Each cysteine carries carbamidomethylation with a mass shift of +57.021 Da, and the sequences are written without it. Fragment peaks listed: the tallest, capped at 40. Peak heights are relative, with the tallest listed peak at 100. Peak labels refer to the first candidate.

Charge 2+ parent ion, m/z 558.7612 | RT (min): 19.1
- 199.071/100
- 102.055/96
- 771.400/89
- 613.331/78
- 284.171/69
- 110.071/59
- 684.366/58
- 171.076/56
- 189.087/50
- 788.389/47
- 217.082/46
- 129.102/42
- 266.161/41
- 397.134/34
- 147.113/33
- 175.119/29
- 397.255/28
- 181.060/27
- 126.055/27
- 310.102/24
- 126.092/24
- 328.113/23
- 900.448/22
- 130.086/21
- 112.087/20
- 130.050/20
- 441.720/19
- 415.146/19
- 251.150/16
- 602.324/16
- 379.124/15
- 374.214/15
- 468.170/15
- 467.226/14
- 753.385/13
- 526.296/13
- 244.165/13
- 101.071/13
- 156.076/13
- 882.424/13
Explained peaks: 147.113 y1, 284.171 y2, 397.255 y3, 526.296 y4, 613.331 y5, 684.366 y6, 771.400 y7, 900.448 y8, 217.082 b2, 129.102 y1-H2O, 130.086 y1-NH3, 266.161 y2-H2O, 753.385 y7-H2O, 882.424 y8-H2O, 441.720 y8-H2O^2+, 199.071 b2-H2O, 328.113 b3-H2O, 415.146 b4-H2O, 102.055 a1, 189.087 a2, 251.150 internal LH, 467.226 internal SELH, 110.071 H immonium
Leading candidate: ESESASELHK, probability 99%
Molecular formula: C45H73N13O20 | Share of listed intensity explained: 70% | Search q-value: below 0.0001 | Taxon: Homo sapiens | Measured neutral mass: 1115.508 Da | Order not shown by the fragments: E1-S2

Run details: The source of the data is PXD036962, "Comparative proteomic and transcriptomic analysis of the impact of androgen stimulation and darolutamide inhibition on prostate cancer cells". Organism(s): Homo sapiens. The sample: strain: VCaP; material: prostate cancer cell line. Cleavage enzyme: trypsin. Data were collected with HCD fragmentation on Q Exactive Plus.